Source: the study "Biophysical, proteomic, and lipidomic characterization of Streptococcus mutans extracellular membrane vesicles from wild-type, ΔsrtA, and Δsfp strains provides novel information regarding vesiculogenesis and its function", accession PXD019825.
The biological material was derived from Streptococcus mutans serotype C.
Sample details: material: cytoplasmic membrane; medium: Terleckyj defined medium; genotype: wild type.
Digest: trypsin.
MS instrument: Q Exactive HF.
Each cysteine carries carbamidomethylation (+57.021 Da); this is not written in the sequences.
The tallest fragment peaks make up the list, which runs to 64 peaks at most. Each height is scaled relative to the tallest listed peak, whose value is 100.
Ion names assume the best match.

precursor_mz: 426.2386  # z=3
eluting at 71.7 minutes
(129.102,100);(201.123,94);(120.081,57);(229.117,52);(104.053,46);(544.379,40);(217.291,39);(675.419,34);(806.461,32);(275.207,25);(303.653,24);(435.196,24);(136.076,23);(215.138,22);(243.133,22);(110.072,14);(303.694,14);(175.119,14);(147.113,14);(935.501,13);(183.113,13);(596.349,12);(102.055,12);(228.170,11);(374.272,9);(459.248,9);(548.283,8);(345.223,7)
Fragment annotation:
* 147.113 = y1 +K
* 275.207 = y2 +K
* 374.272 = y3 +V
* 544.379 = y5 +GL
* 675.419 = y6 +M
* 806.461 = y7 +M
* 935.501 = y8 +E
* 229.117 = b2 +LD
* 129.102 = y1-18
* 459.248 = y8-18^2+
* 201.123 = a2
* 215.138 = internal LE-28
* 228.170 = internal VK
* 243.133 = internal LE
* 102.055 = imm. E
* 104.053 = imm. M
Match: LDLEMMGLVKK
P(correct): 99%
Modifications: none | Monoisotopic mass: 1275.6931 Da | Intensity explained: 68% | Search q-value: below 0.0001 | Protein match: DEAD-box ATP-dependent RNA helicase CshB (cshB, A0AAX1JZX5) | Taxon: Streptococcus mutans | Residues the ladder does not order: L1-D2, G7-L8